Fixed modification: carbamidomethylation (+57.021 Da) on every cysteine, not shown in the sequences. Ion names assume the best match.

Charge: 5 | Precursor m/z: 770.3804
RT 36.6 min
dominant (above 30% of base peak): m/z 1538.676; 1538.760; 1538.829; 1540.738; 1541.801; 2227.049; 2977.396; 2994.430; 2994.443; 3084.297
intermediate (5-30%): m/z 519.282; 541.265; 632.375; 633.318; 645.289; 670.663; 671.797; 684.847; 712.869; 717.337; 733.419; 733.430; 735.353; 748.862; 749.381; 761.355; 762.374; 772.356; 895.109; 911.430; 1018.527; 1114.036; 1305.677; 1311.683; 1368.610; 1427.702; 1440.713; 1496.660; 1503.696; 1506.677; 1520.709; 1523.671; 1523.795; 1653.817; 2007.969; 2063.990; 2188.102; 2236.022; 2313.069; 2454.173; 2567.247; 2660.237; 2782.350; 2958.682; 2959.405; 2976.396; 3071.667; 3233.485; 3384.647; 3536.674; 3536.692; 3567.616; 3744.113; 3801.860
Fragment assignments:
m/z 519.282: y4
m/z 632.375: y5
m/z 733.419: y6
m/z 1653.817: y15
m/z 2063.990: y19
m/z 2227.049: y20
m/z 1114.036: y20^2
m/z 2454.173: y22
m/z 2567.247: y23
m/z 2782.350: y25
m/z 2994.430: y27
m/z 2976.396: y27-H2O
m/z 2977.396: y27-NH3
m/z 541.265: internal PDTNI
Matches:
1) LAQVLTNNPDTNINIYGHTDGKGSDAYNQTLSEKR | 0.90
Modified residues: none
Molecular formula: C163H259N49O59
Error: -3.0 ppm
Cleavages seen: 10 of 34
From protein: Glycine zipper 2TM domain-containing protein (D1631_14620, A0A3M7LBG9)
Protein positions: 133-167
Species: Chryseobacterium nematophagum
Precursor neutral mass: 3846.866 Da

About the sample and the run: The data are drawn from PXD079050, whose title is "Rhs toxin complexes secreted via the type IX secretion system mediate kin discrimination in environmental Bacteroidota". Source organism: Chryseobacterium nematophagum. Digestion of the proteins employed trypsin. Run on timsTOF HT.